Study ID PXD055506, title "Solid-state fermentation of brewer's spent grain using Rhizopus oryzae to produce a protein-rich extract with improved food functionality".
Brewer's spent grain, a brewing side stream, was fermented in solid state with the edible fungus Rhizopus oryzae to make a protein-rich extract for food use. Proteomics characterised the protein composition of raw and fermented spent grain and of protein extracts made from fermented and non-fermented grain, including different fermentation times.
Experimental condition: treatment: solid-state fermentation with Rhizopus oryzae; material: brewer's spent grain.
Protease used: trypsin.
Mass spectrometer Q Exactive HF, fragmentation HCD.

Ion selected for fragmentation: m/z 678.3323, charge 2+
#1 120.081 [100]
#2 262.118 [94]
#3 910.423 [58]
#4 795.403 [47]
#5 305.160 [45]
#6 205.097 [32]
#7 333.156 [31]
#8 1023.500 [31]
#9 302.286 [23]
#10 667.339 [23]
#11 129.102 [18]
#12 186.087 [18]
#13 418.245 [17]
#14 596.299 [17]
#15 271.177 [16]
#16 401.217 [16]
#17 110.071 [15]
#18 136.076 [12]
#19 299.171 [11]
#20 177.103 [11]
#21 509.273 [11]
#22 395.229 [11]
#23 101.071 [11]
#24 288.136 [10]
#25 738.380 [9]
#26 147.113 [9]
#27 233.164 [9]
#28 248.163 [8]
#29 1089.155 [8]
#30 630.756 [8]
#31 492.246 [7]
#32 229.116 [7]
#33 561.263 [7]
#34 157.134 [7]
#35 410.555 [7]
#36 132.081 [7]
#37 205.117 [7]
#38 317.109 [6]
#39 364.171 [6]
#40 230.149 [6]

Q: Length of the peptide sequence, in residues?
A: It contains 14 residues.

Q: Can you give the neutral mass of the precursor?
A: The calculation (m/z − 1.00728) × 2 returns 1354.650 Da.

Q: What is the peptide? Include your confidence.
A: FGGALDGAASNFTK
Assignment confidence: confident
Alternatives: -

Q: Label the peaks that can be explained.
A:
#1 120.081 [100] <imm F>
#2 262.118 [94] <b3>
#3 910.423 [58] <y9>
#4 795.403 [47] <y8>
#5 305.160 [45] <a4>
#6 205.097 [32] <b2>
#7 333.156 [31] <b4>
#8 1023.500 [31] <y10>
#9 302.286 [23] <unknown>
#10 667.339 [23] <y6>
#11 129.102 [18] <y1-H2O>
#12 186.087 [18] <int GGA>
#13 418.245 [17] <unknown>
#14 596.299 [17] <y5>
#15 271.177 [16] <unknown>
#16 401.217 [16] <unknown>
#17 110.071 [15] <unknown>
#18 136.076 [12] <unknown>
#19 299.171 [11] <int GGAL>
#20 177.103 [11] <a2>
#21 509.273 [11] <y4>
#22 395.229 [11] <y3>
#23 101.071 [11] <unknown>
#24 288.136 [10] <unknown>
#25 738.380 [9] <y7>
#26 147.113 [9] <y1>
#27 233.164 [9] <unknown>
#28 248.163 [8] <y2>
#29 1089.155 [8] <unknown>
#30 630.756 [8] <unknown>
#31 492.246 [7] <y4-NH3>
#32 229.116 [7] <int LD>
#33 561.263 [7] <b6>
#34 157.134 [7] <unknown>
#35 410.555 [7] <unknown>
#36 132.081 [7] <unknown>
#37 205.117 [7] <unknown>
#38 317.109 [6] <unknown>
#39 364.171 [6] <unknown>
#40 230.149 [6] <y2-H2O>

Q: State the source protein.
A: ATP citrate synthase (G6F64_009003, A0A9P6X3U1, Rhizopus oryzae), residues 984 to 997 (shared; other genes: 1).